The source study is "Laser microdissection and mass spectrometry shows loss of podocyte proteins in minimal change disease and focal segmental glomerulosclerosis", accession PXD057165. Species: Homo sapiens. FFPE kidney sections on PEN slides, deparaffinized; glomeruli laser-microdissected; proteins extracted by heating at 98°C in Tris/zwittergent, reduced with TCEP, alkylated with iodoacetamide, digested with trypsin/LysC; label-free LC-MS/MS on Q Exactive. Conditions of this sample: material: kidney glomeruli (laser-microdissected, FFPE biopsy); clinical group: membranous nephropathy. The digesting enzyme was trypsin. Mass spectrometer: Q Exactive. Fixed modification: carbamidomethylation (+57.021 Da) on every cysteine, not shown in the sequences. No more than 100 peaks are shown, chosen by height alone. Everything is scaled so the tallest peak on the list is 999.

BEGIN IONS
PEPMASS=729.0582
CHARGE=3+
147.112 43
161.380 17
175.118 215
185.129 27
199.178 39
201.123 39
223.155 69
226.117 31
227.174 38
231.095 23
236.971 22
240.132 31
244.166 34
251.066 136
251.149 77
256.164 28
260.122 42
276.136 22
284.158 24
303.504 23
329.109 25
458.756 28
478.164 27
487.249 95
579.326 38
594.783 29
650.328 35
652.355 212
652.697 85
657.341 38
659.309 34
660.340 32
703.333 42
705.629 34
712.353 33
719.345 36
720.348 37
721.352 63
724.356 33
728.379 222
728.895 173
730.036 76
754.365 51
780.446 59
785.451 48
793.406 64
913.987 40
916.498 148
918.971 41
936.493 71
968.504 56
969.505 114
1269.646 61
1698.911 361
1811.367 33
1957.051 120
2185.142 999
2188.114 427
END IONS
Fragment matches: y1 +R 175.118; y7 916.498; y7^2 458.756; y9^2 +QL 579.326; y13^2 793.406; y14 +L 1698.911; y15^2 +Q 913.987; y16^3 +K 652.355; b2 +TE 231.095; b4 +KQ 487.249; b11 1269.646; y16-17^2 969.505; b6-17 712.353; p 2185.142
Ranked matches:
1) TEKQLEAIDQLHLEYAKR (probable)
Modifications: none | Elemental formula: C96H157N27O31 | Monoisotopic mass: 2184.1539 Da | Share of listed intensity explained: 48% | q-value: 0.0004 | Source protein: Alpha-actinin-4 (ACTN4, O43707) | Location: 519-536 | Species: Homo sapiens